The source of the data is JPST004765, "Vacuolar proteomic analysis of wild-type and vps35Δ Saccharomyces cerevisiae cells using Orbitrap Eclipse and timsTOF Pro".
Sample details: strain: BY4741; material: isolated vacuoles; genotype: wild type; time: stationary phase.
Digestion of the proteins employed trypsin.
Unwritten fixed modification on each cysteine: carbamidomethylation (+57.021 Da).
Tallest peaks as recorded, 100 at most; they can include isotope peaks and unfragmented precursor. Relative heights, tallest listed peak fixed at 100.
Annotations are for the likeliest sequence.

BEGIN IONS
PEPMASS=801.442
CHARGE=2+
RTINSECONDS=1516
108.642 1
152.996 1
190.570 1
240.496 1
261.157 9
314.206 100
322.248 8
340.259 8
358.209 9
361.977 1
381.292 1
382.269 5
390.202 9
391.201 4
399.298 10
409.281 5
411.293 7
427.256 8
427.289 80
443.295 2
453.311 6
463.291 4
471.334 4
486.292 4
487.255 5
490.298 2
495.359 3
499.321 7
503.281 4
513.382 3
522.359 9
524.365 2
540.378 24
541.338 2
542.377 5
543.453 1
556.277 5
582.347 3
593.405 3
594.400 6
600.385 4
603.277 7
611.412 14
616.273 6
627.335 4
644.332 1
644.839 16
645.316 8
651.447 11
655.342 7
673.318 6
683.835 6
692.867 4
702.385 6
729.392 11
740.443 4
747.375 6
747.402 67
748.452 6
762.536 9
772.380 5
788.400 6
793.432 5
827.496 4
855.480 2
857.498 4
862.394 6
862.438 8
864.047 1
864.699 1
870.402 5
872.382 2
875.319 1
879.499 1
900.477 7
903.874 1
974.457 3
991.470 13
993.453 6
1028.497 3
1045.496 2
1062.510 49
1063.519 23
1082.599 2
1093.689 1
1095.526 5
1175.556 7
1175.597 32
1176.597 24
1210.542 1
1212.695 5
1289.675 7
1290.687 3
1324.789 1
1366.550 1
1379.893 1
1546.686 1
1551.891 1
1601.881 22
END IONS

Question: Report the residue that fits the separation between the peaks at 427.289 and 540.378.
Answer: The step is 113.089; leucine or isoleucine (L/I) has residue mass 113.084 and matches it.

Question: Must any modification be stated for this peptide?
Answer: No reportable modification.

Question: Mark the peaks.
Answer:
261.157 y2
390.202 y3
503.281 y4
747.402 y6
862.438 y7
991.470 y8
1062.510 y9
1175.597 y10
644.839 y11++
314.206 b3
427.289 b4
540.378 b5
611.412 b6
740.443 b7
855.480 b8
1212.695 b11
729.392 y6-H2O
974.457 y8-NH3
1045.496 y9-NH3
692.867 y12-NH3++
409.281 b4-H2O
522.359 b5-H2O
593.405 b6-H2O
399.298 a4
1601.881 precursor
340.259 internal-LLI
358.209 internal-PFL
411.293 internal-LILA
427.256 internal-ILAE
487.255 internal-PFLE
1063.519 y9 13C
1176.597 y10 13C

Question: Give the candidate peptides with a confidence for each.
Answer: SLLILAEDPFLENK
Posterior probability: 99%

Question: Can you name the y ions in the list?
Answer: y2, y3, y4, y6, y7, y8, y9, y10 and y11.

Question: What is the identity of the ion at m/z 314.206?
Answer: For m/z 314.206, the assignment is b3: the first 3 residues (SLL), charge 1+.

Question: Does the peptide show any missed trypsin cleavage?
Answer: No, none.